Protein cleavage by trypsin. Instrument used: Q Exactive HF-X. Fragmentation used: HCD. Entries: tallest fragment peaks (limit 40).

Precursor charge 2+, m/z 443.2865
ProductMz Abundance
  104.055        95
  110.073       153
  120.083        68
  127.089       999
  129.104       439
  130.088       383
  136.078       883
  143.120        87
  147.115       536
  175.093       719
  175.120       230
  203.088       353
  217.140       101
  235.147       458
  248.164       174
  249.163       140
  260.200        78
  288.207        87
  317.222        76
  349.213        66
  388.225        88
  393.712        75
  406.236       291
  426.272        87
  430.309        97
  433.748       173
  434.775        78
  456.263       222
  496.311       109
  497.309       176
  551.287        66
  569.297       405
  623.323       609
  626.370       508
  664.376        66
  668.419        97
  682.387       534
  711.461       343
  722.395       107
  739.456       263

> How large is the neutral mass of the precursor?
Multiplying (m/z − 1.00728) by 2 gives a neutral mass of 884.558 Da.

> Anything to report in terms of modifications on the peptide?
No.

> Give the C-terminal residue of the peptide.
K (lysine).

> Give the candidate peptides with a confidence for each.
RAVELGLK
Match probability: 0.99
Not ruled out: none close

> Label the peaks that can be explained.
147.115 -> y1 | 626.370 -> b6 | 129.104 -> y1-H2O | 130.088 -> y1-NH3 | 711.461 -> a7 | 739.456 -> b7 | 456.263 -> b4 | 430.309 -> y4 | 260.200 -> y2 | 434.775 -> parent-NH3^2+ | 317.222 -> y3
Looks chimeric with: AMLYGTTK/2 at m/z 442.74, with 203.088 -> b2 | 248.164 -> y2 | 349.213 -> y3 | 406.236 -> y4 | 569.297 -> y5 | 682.387 -> y6